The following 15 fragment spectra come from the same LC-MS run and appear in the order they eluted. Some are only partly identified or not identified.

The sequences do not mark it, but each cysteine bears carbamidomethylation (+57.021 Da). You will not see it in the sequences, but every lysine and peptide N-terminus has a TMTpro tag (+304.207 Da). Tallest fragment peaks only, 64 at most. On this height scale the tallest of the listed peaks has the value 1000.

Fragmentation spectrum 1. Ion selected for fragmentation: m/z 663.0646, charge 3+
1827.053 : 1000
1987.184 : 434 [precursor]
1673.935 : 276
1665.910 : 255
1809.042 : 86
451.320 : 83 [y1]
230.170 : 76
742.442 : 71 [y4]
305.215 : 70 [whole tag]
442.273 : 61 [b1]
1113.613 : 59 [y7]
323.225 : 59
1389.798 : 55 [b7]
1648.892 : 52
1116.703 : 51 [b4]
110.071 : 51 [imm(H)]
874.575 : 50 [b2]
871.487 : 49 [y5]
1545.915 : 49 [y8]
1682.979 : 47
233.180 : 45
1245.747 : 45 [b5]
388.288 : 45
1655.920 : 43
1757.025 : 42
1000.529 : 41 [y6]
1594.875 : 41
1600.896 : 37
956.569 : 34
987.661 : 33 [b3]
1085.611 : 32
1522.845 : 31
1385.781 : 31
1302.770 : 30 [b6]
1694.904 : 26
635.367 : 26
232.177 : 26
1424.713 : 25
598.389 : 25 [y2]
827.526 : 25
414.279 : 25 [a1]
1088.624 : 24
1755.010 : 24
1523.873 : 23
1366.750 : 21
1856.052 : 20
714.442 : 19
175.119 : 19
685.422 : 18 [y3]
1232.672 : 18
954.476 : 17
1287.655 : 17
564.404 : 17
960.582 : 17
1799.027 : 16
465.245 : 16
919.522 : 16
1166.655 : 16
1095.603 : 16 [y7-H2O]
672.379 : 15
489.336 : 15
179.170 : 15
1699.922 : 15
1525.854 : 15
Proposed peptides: {"HKLEEGSFK": "confident, 99%"}
Formula: C72[13C]21H150N16[15N]6O24
Bonds covered: 8 of 8

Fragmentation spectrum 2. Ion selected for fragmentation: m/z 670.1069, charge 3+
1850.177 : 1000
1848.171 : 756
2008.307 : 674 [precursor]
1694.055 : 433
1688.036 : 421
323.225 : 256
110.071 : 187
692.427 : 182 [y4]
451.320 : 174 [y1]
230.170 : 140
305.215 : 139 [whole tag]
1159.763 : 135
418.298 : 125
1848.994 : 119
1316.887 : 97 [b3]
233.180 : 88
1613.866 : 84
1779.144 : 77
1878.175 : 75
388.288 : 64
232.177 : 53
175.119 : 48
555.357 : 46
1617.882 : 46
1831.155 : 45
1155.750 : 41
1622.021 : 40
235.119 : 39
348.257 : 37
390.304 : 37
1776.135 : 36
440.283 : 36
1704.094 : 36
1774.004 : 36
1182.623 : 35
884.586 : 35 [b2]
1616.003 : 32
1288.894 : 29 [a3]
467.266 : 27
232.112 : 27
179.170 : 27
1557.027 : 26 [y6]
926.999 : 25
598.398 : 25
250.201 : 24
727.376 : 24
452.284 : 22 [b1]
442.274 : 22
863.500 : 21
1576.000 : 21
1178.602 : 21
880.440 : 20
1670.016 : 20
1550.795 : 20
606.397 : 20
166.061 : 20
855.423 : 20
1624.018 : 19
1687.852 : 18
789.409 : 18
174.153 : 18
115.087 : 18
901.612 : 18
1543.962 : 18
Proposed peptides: {"FKKPGSK": "fairly confident, 90%"}
Formula: C69[13C]28H162N14[15N]8O21
Bonds covered: 4 of 6

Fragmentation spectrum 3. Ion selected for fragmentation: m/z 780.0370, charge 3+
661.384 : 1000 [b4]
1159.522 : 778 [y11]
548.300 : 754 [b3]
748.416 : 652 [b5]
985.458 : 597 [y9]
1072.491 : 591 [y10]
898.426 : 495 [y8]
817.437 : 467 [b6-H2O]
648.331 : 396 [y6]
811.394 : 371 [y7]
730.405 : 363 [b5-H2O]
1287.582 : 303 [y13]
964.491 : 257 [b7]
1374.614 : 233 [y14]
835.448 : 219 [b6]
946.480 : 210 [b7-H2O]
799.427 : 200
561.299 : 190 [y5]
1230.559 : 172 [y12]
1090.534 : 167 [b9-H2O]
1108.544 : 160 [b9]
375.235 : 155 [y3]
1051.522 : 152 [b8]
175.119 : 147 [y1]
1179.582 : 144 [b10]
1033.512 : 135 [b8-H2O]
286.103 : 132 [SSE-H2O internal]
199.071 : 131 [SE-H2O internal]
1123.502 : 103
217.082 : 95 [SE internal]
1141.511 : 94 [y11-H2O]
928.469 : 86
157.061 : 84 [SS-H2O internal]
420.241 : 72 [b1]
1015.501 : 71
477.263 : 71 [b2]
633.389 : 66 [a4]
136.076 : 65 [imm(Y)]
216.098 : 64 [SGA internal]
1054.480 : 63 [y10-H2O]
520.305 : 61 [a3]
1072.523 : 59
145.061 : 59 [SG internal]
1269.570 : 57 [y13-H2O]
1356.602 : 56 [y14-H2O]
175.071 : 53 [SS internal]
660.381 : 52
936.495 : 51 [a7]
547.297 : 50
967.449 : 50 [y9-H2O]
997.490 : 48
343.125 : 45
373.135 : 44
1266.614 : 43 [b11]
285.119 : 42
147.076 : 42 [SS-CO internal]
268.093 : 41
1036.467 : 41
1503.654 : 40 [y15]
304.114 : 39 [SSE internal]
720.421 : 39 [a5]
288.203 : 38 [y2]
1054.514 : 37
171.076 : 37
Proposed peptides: {"DGALSSESGASSSSYSGESLR": "confident, 99%"}
Formula: C88[13C]7H153N25[15N]2O41
Bonds covered: 19 of 20

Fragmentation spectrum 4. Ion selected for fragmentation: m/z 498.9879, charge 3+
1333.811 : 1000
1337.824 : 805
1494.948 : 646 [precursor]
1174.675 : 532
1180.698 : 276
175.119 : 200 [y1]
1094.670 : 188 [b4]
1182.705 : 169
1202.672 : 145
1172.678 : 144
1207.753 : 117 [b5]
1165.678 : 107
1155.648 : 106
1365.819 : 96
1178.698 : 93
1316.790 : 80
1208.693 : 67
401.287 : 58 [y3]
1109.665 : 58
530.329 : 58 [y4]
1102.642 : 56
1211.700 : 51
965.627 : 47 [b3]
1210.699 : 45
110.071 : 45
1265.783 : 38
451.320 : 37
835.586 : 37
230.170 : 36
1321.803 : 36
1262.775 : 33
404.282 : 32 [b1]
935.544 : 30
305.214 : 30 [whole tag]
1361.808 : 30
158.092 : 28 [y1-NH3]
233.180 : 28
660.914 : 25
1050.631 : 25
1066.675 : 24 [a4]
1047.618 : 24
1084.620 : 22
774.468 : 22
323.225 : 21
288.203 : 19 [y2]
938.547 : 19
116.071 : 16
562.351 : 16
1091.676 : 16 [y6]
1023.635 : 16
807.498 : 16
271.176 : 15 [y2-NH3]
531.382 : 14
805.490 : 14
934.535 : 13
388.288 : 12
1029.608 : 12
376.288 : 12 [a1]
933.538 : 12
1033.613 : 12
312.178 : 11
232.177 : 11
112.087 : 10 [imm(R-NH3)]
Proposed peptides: {"VKEELLR": "fairly confident, 90%"}
Formula: C55[13C]14H121N13[15N]4O18
Bonds covered: 5 of 6

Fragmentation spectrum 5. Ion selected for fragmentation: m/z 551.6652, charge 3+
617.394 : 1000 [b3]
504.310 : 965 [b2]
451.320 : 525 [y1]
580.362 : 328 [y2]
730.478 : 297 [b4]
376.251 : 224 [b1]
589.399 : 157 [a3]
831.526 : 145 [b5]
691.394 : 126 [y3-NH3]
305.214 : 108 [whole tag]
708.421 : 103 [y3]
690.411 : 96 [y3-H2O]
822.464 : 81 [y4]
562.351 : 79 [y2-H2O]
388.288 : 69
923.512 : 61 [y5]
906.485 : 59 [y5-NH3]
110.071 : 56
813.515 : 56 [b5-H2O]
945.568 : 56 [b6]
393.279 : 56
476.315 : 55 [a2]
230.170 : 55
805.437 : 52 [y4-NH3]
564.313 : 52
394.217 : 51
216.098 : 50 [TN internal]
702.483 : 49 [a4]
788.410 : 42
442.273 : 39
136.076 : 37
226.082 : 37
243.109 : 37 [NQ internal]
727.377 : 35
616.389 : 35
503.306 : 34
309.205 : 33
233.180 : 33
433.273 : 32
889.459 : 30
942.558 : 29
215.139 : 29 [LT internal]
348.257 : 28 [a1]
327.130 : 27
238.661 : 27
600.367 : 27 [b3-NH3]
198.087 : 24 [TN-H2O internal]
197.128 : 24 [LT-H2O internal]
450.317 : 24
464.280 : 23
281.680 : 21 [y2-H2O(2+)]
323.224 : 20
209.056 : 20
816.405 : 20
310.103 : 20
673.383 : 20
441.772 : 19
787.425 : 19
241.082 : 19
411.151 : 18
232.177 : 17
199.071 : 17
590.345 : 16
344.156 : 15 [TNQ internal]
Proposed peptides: {"AQLLTNQEK": "confident, 99%"}
Formula: C60[13C]14H127N15[15N]4O22
Bonds covered: 8 of 8

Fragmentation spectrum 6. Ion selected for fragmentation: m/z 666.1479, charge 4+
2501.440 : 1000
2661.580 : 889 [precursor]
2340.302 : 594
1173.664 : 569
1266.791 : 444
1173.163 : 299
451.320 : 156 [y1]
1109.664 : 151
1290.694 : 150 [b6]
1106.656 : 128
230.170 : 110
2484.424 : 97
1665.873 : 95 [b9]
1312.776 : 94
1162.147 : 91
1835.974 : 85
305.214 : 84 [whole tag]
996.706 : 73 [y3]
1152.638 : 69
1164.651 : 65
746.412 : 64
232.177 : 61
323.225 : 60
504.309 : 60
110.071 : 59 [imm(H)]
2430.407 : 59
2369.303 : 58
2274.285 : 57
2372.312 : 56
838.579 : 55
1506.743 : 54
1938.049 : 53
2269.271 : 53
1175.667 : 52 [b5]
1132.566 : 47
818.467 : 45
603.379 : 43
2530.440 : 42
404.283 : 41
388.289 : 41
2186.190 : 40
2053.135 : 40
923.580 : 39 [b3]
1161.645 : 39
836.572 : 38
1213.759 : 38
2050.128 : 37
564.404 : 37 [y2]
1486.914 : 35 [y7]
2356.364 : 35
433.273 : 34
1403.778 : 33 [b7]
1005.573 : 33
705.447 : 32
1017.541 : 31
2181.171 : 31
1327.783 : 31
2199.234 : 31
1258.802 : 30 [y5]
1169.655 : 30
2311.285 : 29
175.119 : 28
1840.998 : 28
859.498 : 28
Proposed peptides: {"GKEHDDIFDKLK": "fairly confident, 90%"}
Formula: C96[13C]28H201N21[15N]8O33
Bonds covered: 7 of 11

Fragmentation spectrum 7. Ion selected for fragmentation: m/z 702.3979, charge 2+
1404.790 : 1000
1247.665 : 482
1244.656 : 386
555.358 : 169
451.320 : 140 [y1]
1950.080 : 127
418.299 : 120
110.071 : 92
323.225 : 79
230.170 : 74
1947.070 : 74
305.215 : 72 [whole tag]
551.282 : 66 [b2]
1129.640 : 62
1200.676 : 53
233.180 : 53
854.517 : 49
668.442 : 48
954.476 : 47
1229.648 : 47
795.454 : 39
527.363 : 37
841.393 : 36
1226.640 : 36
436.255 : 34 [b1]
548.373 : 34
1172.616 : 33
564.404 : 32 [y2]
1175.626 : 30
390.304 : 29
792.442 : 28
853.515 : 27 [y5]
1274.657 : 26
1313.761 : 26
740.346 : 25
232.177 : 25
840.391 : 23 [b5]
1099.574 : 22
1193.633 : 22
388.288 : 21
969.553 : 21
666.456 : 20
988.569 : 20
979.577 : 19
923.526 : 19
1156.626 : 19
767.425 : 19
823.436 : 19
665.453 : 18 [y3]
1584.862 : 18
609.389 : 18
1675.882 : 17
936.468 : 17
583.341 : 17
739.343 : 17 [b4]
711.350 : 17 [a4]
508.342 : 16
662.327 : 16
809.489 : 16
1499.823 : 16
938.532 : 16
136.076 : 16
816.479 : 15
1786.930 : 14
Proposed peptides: {"MDGMTIK": "leaning, 80%", "MDMGTIK": "doubtful, 10%"}

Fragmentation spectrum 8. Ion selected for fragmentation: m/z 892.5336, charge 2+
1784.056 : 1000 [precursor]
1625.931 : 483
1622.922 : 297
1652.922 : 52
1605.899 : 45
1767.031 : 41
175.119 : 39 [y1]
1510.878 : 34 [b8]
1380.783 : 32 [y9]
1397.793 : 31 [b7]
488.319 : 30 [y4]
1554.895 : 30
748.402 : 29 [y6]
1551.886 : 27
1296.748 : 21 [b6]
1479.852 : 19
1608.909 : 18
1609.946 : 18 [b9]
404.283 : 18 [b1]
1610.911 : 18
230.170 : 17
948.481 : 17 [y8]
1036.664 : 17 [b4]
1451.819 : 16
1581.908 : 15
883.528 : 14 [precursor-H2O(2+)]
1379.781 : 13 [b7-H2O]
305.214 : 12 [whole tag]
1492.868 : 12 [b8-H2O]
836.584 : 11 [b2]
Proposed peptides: {"VKAEMETLVR": "fairly confident, 90%"}
Formula: C66[13C]14H140N16[15N]4O22S
Bonds covered: 7 of 9

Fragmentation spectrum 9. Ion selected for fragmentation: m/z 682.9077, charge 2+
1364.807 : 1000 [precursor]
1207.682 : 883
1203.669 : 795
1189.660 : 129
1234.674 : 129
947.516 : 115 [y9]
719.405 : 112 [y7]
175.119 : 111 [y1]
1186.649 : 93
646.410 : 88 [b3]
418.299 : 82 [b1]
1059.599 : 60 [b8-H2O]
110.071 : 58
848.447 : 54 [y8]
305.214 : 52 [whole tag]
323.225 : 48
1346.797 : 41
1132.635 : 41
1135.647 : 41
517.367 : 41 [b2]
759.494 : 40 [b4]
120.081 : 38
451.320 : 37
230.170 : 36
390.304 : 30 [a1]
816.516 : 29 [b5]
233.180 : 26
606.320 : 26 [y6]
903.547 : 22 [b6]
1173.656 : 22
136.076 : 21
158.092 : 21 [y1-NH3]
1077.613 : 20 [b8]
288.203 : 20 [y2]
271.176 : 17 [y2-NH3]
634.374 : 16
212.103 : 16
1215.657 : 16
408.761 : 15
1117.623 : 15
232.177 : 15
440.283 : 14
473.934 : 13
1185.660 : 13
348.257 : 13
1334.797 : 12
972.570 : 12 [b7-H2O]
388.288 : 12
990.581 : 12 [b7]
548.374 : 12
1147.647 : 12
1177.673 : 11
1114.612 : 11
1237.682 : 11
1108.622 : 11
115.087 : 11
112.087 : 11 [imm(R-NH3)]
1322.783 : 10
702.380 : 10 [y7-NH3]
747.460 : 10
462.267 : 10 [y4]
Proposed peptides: {"LVELGSSSLR": "confident, 99%"}
Formula: C53[13C]7H106N14[15N]2O19
Bonds covered: 9 of 9

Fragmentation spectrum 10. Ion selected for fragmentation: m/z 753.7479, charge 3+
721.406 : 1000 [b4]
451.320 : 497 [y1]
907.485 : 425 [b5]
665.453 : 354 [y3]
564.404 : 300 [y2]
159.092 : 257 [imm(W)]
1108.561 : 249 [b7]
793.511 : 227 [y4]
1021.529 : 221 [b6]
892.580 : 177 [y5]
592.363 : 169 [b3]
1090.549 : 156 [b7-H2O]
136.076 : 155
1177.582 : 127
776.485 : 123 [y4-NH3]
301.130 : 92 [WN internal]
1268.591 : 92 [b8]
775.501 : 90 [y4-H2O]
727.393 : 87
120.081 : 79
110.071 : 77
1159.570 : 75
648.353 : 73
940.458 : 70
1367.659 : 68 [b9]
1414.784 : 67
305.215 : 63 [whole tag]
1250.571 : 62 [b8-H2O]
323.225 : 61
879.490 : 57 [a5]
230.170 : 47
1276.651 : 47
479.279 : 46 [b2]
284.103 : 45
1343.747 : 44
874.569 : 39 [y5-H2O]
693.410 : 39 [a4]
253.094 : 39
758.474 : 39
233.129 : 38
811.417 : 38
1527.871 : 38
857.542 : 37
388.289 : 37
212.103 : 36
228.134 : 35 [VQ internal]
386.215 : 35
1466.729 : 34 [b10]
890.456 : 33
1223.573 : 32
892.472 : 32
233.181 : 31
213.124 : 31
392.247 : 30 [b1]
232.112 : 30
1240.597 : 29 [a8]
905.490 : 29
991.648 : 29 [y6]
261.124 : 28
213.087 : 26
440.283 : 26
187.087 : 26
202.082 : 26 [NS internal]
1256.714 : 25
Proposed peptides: {"SSLEWNSCVVQTLK": "confident, 99%"}
Formula: C87[13C]14H165N21[15N]4O30S
Bonds covered: 13 of 13

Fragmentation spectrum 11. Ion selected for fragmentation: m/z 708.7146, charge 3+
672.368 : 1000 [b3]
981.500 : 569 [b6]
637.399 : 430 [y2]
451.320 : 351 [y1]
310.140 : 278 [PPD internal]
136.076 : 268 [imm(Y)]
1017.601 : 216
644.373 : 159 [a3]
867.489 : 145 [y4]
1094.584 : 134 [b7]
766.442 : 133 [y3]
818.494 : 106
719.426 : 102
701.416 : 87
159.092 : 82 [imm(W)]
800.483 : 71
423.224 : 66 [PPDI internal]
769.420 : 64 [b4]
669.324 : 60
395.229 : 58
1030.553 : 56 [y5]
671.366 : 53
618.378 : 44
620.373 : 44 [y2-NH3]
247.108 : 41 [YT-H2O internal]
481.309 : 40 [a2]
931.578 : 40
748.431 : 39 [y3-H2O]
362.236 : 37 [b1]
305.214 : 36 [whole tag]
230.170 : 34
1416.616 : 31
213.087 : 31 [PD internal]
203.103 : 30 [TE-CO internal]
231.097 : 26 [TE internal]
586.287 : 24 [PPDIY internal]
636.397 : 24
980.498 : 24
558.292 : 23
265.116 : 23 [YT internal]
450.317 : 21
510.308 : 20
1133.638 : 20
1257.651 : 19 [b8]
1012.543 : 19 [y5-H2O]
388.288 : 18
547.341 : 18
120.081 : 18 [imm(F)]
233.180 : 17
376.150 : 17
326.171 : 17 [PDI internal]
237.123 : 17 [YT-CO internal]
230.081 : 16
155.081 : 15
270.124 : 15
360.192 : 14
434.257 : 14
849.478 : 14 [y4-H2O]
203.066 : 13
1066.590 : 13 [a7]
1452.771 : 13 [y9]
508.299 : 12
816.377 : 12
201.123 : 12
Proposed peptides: {"GFYPPDIYTEWK": "confident, 99%"}
Formula: C91[13C]14H148N16[15N]4O26
Bonds covered: 9 of 11

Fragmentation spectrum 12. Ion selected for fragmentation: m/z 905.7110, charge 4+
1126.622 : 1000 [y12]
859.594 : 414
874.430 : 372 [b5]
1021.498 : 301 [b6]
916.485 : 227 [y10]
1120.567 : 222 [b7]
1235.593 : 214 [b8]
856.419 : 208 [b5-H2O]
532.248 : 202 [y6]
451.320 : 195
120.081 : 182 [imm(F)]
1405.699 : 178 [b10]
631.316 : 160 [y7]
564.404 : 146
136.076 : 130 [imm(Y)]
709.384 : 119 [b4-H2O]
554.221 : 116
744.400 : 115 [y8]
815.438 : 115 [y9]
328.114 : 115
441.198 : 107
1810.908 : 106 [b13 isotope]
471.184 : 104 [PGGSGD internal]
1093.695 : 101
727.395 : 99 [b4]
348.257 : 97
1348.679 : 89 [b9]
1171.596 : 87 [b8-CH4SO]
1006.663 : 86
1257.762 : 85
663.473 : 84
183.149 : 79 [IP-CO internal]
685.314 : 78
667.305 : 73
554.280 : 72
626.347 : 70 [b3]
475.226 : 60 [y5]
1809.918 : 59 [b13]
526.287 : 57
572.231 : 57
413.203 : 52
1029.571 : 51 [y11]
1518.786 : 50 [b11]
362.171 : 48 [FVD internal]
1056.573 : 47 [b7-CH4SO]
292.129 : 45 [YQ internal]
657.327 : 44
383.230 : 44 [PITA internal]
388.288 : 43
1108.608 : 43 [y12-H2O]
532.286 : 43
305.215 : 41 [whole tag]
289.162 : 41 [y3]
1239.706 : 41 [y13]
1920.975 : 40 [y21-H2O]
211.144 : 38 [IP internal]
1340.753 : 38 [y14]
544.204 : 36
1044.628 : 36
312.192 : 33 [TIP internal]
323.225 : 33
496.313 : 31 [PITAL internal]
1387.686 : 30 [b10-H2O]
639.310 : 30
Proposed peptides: {"SSFTM(ox)FVDLGIYQPGGSGDTIPITALVGGEGGR": "confident, 99%"}
Formula: C154[13C]7H252N38[15N]2O52S
Bonds covered: 21 of 32

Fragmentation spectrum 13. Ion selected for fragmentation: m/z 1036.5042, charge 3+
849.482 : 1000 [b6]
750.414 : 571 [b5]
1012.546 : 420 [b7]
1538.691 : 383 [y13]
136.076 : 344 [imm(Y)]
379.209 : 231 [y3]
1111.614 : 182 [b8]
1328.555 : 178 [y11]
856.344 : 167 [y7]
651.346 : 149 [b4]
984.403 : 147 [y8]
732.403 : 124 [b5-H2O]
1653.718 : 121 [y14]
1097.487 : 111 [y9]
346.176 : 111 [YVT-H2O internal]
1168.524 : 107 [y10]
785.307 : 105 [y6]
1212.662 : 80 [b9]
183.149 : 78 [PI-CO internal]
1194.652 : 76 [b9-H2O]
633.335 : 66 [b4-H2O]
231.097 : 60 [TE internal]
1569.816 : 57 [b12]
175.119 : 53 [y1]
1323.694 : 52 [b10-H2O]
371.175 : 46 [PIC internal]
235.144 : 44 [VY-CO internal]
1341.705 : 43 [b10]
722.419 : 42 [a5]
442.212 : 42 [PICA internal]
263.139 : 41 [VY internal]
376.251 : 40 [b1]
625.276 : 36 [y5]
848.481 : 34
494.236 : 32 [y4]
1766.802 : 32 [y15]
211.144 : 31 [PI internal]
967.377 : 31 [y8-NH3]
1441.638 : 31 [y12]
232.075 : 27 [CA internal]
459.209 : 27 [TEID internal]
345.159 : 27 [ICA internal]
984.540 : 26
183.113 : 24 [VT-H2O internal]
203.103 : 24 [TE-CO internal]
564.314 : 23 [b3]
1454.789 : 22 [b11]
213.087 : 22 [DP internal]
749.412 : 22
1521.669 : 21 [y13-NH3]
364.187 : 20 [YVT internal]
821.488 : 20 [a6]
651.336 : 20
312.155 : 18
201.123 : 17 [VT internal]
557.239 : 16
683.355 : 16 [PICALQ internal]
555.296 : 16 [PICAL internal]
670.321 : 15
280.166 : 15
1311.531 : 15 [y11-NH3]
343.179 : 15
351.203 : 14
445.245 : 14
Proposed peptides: {"AMGSVVYVTEIDPICALQACMDGFR": "confident, 99%"}
Formula: C128[13C]7H216N32[15N]2O41S4
Bonds covered: 22 of 24

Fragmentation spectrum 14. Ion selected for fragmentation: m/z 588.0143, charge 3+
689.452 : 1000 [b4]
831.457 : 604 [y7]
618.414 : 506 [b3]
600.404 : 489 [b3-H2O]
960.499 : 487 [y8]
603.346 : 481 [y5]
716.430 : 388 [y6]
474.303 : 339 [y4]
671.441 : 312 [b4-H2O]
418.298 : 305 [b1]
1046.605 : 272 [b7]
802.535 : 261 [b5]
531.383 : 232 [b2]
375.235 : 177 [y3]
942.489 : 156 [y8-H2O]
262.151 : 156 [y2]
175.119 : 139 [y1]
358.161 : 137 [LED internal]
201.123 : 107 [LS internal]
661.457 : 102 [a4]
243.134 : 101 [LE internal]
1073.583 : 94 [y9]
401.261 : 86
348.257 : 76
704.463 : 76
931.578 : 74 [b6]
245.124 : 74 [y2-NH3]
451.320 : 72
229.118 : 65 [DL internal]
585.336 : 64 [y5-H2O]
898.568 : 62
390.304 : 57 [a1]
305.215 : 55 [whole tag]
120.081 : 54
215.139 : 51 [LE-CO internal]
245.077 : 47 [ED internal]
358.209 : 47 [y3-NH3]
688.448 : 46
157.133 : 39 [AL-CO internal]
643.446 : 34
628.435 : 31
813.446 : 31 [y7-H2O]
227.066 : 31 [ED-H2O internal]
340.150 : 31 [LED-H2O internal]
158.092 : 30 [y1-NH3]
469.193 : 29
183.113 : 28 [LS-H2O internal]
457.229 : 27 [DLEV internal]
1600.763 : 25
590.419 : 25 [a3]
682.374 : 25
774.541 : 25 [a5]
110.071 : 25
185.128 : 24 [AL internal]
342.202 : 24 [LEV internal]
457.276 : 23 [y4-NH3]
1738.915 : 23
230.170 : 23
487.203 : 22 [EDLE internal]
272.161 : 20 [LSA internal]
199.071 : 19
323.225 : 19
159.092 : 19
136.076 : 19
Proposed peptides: {"LLSALEDLEVLSR": "confident, 99%"}
Formula: C72[13C]7H137N17[15N]2O25
Bonds covered: 12 of 12

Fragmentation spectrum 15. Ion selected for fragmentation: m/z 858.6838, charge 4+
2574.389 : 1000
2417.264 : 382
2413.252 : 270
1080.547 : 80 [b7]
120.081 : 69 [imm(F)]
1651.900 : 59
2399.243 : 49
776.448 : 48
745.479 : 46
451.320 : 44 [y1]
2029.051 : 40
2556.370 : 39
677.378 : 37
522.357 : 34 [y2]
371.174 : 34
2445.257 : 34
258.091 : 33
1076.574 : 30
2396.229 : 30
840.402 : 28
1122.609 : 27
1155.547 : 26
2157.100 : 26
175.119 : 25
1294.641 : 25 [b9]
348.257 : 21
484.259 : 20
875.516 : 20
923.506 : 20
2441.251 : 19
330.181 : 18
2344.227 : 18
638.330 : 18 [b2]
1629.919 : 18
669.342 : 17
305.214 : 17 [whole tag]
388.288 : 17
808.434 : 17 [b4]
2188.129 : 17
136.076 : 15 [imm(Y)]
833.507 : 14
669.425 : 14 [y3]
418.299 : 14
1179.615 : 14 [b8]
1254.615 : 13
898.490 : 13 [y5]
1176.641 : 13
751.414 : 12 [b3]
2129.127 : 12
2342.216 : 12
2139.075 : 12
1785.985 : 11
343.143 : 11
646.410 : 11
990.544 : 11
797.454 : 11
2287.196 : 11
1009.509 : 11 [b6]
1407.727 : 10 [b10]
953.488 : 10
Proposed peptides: {"WM(ox)LGSNAVDIICVTVEDYFNDFAK": "fairly confident, 90%"}
Formula: C143[13C]14H237N31[15N]4O46S2
Bonds covered: 12 of 23

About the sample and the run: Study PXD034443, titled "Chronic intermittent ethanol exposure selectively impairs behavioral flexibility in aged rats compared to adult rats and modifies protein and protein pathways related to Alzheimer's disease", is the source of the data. The sample was sourced from Rattus norvegicus. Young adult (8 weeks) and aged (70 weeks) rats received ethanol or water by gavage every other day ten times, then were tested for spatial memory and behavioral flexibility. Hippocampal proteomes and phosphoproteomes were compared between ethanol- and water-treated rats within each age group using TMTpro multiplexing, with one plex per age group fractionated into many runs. Experimental condition: material: hippocampus; time: aged (70 weeks old at start); tmt mix: ethanol gavage and water gavage rats; fraction: 8. The proteins had been digested by trypsin. Acquisition was done on Q Exactive HF.